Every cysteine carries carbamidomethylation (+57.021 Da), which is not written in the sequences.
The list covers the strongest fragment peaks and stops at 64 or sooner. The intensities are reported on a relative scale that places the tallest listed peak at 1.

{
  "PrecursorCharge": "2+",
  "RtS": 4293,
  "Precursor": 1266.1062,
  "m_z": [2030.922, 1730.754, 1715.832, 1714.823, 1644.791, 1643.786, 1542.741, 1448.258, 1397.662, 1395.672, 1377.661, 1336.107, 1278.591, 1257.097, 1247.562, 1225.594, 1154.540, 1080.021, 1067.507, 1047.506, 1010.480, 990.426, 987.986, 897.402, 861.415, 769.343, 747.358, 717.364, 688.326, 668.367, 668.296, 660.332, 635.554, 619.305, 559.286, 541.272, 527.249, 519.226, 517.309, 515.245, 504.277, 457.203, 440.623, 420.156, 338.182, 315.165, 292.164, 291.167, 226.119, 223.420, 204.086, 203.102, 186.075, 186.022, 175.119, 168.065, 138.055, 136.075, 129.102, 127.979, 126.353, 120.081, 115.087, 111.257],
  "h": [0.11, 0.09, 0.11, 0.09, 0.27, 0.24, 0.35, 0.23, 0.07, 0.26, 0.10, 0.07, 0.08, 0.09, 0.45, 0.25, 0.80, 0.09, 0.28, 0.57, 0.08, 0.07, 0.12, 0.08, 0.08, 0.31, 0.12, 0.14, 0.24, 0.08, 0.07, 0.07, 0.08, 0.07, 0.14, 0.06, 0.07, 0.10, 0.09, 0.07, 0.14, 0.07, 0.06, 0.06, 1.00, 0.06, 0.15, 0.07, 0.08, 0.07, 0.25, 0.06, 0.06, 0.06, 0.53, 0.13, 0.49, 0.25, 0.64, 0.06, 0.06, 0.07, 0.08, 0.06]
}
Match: [-17.0265]-QVYKGEEATFQISGLQTNTDYR, probability 99%
Elemental formula: C111H167N29O39 | Calculated mass: 2530.1976 Da | Intensity explained: 55% | Bond coverage: 14 of 21 | Protein: Fibronectin type III domain-containing protein 3B (FNDC3B, Q53EP0) | Organism: Homo sapiens | Measured neutral mass: 2530.198 Da
Fragment matches:
175.119: y1
338.182: y2
668.296: y5
769.343: y6
897.402: y7
1010.480: y8
1067.507: y9
1154.540: y10
1395.672: y12
1542.741: y13
1643.786: y14
1714.823: y15
559.286: b5
688.326: b6
1377.661: b12
541.272: b5-H2O
1247.562: b11-NH3
660.332: a6
1257.097: precursor-H2O++
292.164: int. YK
315.165: int. KGE
120.081: Imm-F
136.075: Imm-Y
1644.791: y14 isotope
1715.832: y15 isotope

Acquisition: The biological source of the sample is Homo sapiens. The sample: material: kidney tissue; method: LC-MS/MS, Q Exactive HF. Proteolysis: trypsin. Fragmentation technique: HCD.